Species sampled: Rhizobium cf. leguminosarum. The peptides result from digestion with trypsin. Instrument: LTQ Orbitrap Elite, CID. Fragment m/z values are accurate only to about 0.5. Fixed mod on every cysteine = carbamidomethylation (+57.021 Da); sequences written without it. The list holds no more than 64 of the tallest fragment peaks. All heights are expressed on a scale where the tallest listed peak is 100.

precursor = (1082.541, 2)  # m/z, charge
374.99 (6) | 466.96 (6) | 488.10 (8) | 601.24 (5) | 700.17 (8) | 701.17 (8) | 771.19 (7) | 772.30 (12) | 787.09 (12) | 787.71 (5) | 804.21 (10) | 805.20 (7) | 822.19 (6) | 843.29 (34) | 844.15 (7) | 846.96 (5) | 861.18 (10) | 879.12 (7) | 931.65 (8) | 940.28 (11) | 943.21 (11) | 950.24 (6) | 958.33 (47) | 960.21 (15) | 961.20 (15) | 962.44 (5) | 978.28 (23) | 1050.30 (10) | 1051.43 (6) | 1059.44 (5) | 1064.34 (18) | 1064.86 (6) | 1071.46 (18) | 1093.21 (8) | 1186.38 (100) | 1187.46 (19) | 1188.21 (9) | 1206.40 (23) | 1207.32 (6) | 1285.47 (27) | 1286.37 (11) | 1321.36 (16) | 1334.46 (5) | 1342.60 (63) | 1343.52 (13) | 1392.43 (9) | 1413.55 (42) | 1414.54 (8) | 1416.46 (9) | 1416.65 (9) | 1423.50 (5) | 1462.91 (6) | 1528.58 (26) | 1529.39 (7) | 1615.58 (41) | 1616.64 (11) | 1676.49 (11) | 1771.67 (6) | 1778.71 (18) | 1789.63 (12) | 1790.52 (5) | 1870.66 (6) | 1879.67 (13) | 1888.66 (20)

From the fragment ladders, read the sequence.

At charge 2+, a precursor m/z of 1082.541 gives a neutral mass of 2163.067 Da.

y series (read from the C-terminus; start 19.018, water plus a proton):
y 374.99: +355.97 = an unread stretch
y 488.10: +113.11 = L/I
y 601.24: +113.14 = L/I
y 772.30: +171.06 = a gap consistent with G + N
y 843.29: +70.99 = A
y 958.33: +115.04 = D
y 1071.46: +113.13 = L/I
y 1186.38: +114.92 = D
y 1285.47: +99.09 = V
y 1342.60: +57.13 = G
y 1413.55: +70.95 = A
y 1528.58: +115.03 = D
y 1615.58: +87.00 = S
y 1778.71: +163.13 = Y
y 1879.67: +100.96 = T
Mass difference, last y ion to MH+: 284.40 = a gap consistent with F + H, or H + M(+15.99), or K/Q + R

In the b series, reading runs from the N-terminus and begins at a proton (1.007):
b 822.19: +821.18 = an unread stretch
b 879.12: +56.93 = G
b 978.28: +99.16 = V
b 1093.21: +114.93 = D
b 1206.40: +113.19 = L/I
b 1321.36: +114.96 = D
b 1392.43: +71.07 = A
b 1676.49: +284.06 = a gap consistent with F + H, or H + M(+15.99), or K/Q + R
b 1789.63: +113.14 = L/I
b 1888.66: +99.03 = V
Remainder from the last b ion to MH+ minus water: 257.40 = a gap consistent with A + W, or C(+57.02) + P, or E + K/Q, or R + T

What the steps support is [gap 284.40]TYSDAGVDLDA[gap 171.06]LLV[gap 257.40]; they leave the rest open. Any L could be I.

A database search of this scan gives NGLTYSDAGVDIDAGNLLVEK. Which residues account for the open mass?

284.40 = NGL (calculated 284.148)
171.06 = GN (calculated 171.064)
257.40 = EK (calculated 257.138)
The whole peptide comes to 2163.070 Da, against 2163.067 measured.

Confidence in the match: 0.99
Identified fragments:
y3: 374.99
y4: 488.10
y5: 601.24
y7: 772.30
b8-H2O: 804.21
b8: 822.19
y8: 843.29
y8 M+1: 844.15
b9-H2O: 861.18
b9: 879.12
y9-H2O or y18++: 940.28
a10: 950.24
y9: 958.33
b10-H2O: 960.21
b10-NH3: 961.20
b10: 978.28
y10: 1071.46
b11: 1093.21
y11: 1186.38
y11 M+1: 1187.46
b12: 1206.40
b12 M+1: 1207.32
y12: 1285.47
y12 M+1: 1286.37
b13: 1321.36
y13: 1342.60
y13 M+1: 1343.52
b14: 1392.43
y14: 1413.55
y14 M+1: 1414.54
y15: 1528.58
y15 M+1: 1529.39
y16: 1615.58
y16 M+1: 1616.64
b17: 1676.49
b18-H2O: 1771.67
y17: 1778.71
b18: 1789.63
b18 M+1: 1790.52
b19-H2O: 1870.66
y18: 1879.67
b19: 1888.66